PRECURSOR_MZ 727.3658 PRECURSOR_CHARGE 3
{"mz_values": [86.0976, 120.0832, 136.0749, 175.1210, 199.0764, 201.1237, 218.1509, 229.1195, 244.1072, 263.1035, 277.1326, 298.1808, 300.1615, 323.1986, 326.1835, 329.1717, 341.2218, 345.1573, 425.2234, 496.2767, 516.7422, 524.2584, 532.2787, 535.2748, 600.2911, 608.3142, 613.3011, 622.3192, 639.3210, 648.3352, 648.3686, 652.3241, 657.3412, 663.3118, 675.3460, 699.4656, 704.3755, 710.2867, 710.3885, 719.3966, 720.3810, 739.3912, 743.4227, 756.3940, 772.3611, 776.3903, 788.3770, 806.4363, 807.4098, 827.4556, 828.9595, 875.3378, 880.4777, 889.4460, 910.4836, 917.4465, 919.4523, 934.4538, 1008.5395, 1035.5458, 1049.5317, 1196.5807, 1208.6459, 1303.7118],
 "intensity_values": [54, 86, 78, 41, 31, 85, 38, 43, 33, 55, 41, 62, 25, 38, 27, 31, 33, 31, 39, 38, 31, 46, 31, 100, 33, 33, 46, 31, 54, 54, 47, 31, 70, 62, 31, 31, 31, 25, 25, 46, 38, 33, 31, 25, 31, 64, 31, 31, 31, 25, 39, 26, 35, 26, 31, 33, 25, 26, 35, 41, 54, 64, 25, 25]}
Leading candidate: DIPVTIMDVFDQSALSTEAK
Reliability: high
PTMs: none
Theoretical neutral mass: 2179.0719 Da
Precursor error: +1.7 ppm
Backbone bonds with an ion: 9 of 19
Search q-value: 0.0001
Protein match: Maspardin (SPG21, Q9NZD8)
Protein positions: 216-235
Species: Homo sapiens
Precursor neutral mass: 2179.076 Da
Assignments: 535.2748 is y5 | 120.0832 is Imm-F | 201.1237 is a2 | 1196.5807 is y11 | 298.1808 is a3 | 86.0976 is Imm-L/I | 639.3210 is y12-H2O++ | 648.3352 is y12++ | 1049.5317 is y10 | 648.3686 is y6 | 719.3966 is y7 | 229.1195 is b2 | 218.1509 is y2 | 917.4465 is y9-NH3 | 806.4363 is y8 | 516.7422 is y10-NH3++ | 919.4523 is y17-NH3++

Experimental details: Taxon: Homo sapiens. Digestion was done with trypsin. Mass spectrometer: TripleTOF 5600.